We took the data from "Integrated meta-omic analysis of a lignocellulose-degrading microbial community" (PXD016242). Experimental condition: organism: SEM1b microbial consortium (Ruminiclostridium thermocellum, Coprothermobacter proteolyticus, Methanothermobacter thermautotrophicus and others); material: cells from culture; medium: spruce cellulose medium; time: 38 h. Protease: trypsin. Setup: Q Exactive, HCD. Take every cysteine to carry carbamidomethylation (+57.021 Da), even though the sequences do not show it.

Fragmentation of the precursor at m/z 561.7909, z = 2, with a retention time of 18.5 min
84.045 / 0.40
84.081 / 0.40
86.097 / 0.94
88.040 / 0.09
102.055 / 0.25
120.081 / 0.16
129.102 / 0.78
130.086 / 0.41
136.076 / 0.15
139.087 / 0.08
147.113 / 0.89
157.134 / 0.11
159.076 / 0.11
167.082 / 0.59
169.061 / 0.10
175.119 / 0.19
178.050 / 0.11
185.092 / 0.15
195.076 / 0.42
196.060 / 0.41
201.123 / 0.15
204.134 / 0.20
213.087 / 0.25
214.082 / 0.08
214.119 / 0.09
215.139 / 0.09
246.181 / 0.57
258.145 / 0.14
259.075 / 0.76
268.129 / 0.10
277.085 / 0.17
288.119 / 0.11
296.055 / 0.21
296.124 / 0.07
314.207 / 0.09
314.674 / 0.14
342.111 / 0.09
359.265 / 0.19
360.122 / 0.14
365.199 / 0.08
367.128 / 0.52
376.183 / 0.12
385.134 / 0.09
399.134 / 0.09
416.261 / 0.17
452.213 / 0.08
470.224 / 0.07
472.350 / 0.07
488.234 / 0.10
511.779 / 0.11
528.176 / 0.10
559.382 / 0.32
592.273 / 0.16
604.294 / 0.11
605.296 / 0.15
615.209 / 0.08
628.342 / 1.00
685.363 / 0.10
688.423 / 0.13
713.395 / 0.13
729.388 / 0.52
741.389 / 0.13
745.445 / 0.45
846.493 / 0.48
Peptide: EM(ox)TGESLIVK
Assignment confidence: confident
Mods: oxidation on M2 | Matched intensity: 50% | Backbone bonds with an ion: 8 of 9 | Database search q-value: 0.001 | Taxon: Acetivibrio thermocellus
Peaks accounted for: immonium L/I 86.097 | y(1) 147.113 | y(1)-H2O 129.102 | b(2)-H2O 259.075 | y(2) 246.181 | y(8) 846.493 | y(7) 745.445 | y(1)-NH3 130.086 | immonium E-H2O 84.045 | immonium K-NH3 84.081 | y(5) 559.382 | a(1) 102.055 | b(2)-CH4SO 213.087 | y(3) 359.265 | b(2) 277.085 | b(3)-H2O 360.122 | y(6) 688.423 | internal-TGE 288.119 | internal-SLI 314.207 | y(4) 472.350